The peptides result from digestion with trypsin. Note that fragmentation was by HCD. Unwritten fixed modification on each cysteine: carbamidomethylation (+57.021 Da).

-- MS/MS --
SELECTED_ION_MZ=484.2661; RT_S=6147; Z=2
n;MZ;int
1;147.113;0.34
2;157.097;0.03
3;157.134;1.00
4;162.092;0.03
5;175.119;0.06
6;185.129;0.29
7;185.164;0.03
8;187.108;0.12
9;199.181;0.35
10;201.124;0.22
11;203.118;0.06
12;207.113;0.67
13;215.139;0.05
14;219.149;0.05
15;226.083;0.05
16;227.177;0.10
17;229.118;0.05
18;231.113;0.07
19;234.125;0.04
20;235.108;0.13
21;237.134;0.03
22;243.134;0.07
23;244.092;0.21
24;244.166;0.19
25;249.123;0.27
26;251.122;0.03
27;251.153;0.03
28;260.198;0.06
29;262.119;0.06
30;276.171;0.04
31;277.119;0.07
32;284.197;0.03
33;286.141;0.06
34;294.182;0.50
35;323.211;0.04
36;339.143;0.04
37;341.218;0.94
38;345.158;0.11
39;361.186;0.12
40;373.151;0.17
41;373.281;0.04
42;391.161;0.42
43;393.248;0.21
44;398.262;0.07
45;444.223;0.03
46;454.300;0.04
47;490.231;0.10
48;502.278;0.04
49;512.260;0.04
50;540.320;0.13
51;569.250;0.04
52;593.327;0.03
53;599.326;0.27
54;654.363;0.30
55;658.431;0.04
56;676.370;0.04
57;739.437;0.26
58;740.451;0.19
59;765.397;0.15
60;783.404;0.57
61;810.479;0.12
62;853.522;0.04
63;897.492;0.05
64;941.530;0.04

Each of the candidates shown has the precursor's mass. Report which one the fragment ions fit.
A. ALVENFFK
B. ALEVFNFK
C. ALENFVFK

(C)

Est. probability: 99%
Annotated peaks: y1 at 147.113 | y2 at 294.182 | y3 at 393.248 | y4 at 540.320 | y5 at 654.363 | y6 at 783.404 | b2 at 185.129 | y2-H2O at 276.171 | y6-H2O at 765.397 | a2 at 157.134 | internal-NFV at 361.186 | internal-ENF-H2O at 373.151 | internal-ENF at 391.161 | internal-ENFV at 490.231